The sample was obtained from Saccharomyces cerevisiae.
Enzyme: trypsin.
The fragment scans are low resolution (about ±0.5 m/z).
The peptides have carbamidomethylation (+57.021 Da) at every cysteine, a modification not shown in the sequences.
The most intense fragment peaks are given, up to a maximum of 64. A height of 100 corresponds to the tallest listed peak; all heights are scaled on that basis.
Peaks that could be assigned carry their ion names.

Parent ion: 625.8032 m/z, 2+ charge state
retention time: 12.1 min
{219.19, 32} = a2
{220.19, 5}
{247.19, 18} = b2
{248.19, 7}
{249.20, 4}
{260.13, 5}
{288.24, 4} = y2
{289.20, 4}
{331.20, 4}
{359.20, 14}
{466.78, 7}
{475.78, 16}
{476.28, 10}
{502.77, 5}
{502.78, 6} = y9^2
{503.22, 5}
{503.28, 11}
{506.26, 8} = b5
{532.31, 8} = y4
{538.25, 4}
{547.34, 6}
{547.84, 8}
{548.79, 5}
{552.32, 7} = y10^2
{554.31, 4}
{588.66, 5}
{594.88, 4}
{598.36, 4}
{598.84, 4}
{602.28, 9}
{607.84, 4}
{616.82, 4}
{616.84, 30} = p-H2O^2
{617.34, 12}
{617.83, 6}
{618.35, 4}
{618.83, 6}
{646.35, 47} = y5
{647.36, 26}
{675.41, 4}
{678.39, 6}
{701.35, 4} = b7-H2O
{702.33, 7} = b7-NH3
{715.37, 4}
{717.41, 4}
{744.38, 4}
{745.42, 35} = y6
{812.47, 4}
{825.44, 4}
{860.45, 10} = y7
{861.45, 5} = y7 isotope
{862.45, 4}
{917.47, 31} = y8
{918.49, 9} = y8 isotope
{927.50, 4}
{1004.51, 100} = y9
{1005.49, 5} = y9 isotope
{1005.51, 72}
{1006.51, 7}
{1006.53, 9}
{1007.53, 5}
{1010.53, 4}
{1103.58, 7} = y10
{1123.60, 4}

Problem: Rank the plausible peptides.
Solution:
1) FVSGDVNEDIR, probability 0.99

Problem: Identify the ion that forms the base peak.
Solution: The m/z 1004.51 peak is y9, meaning the last 9 residues (SGDVNEDIR), charge 1+.